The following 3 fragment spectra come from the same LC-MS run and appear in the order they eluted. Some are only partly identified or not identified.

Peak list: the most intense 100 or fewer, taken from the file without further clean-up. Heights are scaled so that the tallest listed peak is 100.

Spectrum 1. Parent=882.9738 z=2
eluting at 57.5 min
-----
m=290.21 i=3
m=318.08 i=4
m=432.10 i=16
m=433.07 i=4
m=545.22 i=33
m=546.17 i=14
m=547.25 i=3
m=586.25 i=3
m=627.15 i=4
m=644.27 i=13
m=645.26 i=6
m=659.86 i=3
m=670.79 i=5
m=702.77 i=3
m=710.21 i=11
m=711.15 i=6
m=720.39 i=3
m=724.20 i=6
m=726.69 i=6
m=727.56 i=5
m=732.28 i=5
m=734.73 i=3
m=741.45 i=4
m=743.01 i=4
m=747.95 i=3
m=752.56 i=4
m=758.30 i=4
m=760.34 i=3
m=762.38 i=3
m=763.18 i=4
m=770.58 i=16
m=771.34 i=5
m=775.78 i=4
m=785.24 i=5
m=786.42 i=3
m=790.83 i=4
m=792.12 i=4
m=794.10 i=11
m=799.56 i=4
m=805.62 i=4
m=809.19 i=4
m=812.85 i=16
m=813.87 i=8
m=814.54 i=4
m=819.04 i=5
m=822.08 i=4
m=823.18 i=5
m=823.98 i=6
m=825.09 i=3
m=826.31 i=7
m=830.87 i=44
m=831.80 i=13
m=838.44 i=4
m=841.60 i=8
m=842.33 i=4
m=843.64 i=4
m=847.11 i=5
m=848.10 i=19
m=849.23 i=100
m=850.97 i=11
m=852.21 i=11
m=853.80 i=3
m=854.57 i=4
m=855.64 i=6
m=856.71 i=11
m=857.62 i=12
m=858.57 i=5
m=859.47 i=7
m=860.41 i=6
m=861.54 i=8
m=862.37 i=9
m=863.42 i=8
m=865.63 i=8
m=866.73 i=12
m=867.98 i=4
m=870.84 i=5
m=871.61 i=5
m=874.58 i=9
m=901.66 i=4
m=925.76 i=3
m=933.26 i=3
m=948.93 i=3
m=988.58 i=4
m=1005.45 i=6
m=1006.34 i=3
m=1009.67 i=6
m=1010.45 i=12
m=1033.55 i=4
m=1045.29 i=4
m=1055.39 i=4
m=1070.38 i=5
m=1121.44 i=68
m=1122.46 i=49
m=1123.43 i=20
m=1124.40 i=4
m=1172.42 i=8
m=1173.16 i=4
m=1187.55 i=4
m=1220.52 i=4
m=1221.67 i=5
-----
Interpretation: [Carbamidomethyl]-FINLVPSNLPHEATR [0.40]
Matched peaks: 318.08 b2, 432.10 b3, 433.07 b3 13C, 545.22 b4, 546.17 b4 13C, 644.27 b5, 645.26 b5 13C, 710.21 y6, 711.15 y6 13C, 741.45 b6, 1055.39 b9, 1121.44 y10, 1122.46 y10 13C, 1220.52 y11

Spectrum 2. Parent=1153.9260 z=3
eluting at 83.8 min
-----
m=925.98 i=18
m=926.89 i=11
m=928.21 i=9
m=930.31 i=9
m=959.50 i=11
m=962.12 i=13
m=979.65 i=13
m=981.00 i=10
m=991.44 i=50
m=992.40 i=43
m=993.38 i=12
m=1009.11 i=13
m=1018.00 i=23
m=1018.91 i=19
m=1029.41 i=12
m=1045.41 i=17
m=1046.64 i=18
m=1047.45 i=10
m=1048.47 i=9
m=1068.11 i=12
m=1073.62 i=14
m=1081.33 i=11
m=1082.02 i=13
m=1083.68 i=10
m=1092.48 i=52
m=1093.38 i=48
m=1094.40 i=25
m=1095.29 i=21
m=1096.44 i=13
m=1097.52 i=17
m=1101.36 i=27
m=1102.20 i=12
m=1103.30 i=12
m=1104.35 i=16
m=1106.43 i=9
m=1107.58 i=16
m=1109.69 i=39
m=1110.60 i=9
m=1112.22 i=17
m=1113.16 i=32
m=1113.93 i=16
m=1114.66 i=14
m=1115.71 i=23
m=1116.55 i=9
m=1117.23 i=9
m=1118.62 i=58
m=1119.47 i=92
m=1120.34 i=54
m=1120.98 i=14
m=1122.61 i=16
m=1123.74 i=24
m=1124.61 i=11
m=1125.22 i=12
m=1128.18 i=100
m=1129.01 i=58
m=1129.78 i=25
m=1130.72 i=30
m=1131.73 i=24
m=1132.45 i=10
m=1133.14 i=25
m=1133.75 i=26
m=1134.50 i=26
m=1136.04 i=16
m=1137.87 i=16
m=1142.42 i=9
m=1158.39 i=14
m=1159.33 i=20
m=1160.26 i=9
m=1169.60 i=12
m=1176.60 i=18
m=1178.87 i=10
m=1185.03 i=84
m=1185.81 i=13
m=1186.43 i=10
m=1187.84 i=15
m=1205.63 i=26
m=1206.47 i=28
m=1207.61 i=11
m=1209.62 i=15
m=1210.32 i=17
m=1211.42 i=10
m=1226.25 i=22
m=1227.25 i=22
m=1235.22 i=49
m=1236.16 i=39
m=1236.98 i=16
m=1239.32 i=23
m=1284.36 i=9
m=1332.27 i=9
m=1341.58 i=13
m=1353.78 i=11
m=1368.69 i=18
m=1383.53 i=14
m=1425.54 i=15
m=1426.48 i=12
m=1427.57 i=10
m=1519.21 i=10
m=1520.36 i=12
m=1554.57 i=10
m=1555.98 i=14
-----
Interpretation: IN[Deamidated]SQRPFNAEPPPELLTEGYITPNPIFFTR [0.45]; INSQRPFN[Deamidated]AEPPPELLTEGYITPNPIFFTR [0.30]; INSQ[Deamidated]RPFNAEPPPELLTEGYITPNPIFFTR [0.10]
Matched peaks (first sequence): 991.44 y8, 1018.00 b18^2, 1029.41 b9, 1046.64 b19^2, 1092.48 y9, 1128.18 b20^2, 1158.39 b10, 1185.03 b21^2, 1205.63 y10, 1235.22 b22^2, 1368.69 y11, 1425.54 y12, 1426.48 y12 13C, 1519.21 b27^2

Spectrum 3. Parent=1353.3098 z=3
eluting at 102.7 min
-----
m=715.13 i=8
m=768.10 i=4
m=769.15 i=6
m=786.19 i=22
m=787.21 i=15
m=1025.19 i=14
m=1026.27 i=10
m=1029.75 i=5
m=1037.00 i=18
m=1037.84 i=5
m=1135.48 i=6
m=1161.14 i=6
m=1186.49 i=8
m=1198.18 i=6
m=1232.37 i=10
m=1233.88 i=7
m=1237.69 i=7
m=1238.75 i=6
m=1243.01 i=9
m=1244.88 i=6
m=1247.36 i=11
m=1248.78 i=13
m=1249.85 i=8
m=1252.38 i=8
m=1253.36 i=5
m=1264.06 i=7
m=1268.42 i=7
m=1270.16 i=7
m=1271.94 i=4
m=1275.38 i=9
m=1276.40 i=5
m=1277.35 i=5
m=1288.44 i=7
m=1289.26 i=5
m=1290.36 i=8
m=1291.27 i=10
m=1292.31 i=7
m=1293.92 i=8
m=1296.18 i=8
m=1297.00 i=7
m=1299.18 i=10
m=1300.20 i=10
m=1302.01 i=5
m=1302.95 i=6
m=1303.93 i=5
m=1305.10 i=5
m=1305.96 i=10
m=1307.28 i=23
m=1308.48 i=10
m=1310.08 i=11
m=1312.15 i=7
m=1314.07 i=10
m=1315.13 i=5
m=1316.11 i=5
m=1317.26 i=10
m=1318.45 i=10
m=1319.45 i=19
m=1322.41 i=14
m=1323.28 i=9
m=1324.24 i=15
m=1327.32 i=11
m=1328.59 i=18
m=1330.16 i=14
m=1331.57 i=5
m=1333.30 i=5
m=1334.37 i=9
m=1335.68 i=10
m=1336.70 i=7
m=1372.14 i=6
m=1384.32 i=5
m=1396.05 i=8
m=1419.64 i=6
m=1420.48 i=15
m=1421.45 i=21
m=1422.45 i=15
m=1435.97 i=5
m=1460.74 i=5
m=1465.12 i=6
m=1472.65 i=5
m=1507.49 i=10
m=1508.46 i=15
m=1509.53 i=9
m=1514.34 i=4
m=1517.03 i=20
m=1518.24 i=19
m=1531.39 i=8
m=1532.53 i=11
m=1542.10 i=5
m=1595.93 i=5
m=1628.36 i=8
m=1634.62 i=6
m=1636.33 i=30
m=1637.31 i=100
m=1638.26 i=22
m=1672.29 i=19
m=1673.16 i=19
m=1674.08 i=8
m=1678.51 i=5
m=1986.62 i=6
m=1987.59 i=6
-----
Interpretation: ESQEQLAPLSDDFLLDALSQDFSSPANISSLEFEDAK isolated at M+1 [0.75]; ESQEQLAPLSDDFLLDALSQDFSSPAN[Deamidated]ISSLEFEDAK [0.10]
Matched peaks (first sequence): 715.13 b6, 768.10 b7-18, 769.15 b7-17, 786.19 b7, 1025.19 y9, 1026.27 y9 13C, 1037.00 b19^2, 1232.37 b22^2, 1243.01 y23^2, 1252.38 y11, 1253.36 y11 13C, 1275.38 b23^2, 1299.18 y24^2, 1310.08 b24-18^2, 1319.45 b24^2, 1420.48 y13, 1507.49 y14, 1517.03 b28^2, 1531.39 y28^2, 1636.33 y30^2

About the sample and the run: The sample: material: liver. Proteins were proteolysed with trypsin. Fragmentation method: CID. Fragment tolerance: 0.5 m/z.